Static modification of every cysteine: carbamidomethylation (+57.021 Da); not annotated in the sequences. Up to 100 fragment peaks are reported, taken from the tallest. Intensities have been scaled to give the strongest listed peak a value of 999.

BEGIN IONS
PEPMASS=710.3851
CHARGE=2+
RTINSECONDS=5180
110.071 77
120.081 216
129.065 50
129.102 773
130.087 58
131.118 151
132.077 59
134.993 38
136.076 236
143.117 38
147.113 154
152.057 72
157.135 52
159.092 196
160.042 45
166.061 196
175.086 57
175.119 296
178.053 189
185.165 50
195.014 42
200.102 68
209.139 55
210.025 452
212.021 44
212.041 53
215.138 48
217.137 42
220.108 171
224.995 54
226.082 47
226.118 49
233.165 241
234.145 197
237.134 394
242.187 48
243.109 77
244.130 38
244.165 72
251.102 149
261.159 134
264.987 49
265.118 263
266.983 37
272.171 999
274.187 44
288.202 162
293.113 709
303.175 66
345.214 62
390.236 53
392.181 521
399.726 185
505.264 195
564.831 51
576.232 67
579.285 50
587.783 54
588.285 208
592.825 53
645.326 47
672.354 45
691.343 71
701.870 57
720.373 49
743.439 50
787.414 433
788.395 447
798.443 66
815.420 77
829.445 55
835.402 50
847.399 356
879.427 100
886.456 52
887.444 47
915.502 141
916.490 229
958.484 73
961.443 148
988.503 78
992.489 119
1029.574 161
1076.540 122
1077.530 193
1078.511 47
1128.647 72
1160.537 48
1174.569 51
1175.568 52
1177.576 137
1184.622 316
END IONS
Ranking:
- YEVIKPWNGVSK, probability 99%
Modifications: none
Elemental formula: C67H102N16O18
Calculated mass: 1418.7558 Da
Intensity explained: 32%
Backbone bonds with an ion: 8 of 11
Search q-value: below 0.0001
From protein: Uncharacterized protein (DT376_03350, A0A367MGL8)
Organism: Pseudomonas aeruginosa
Order not fixed by the main ion series: Y1-E2, P6-W7, G9-V10
Peak annotations: 147.113 is y1 +K | 234.145 is y2 +S | 390.236 is y4 +GV | 787.414 is y7 +PWN | 915.502 is y8 +K | 293.113 is b2 +YE | 392.181 is b3 +V | 505.264 is b4 +I | 916.490 is b7 +KPW | 129.102 is y1-H2O | 130.087 is y1-NH3 | 265.118 is a2 | 701.870 is precursor-NH3 2+ | 226.118 is int(GVS-H2O) | 244.130 is int(GVS) | 136.076 is imm(Y) | 159.092 is imm(W)

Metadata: Material from Pseudomonas aeruginosa PAO1 was analysed. Experimental condition: strain: PAO1; material: cell lysate; medium: iron-starvation medium. The protease here was trypsin. The mass spectrometer was Q Exactive.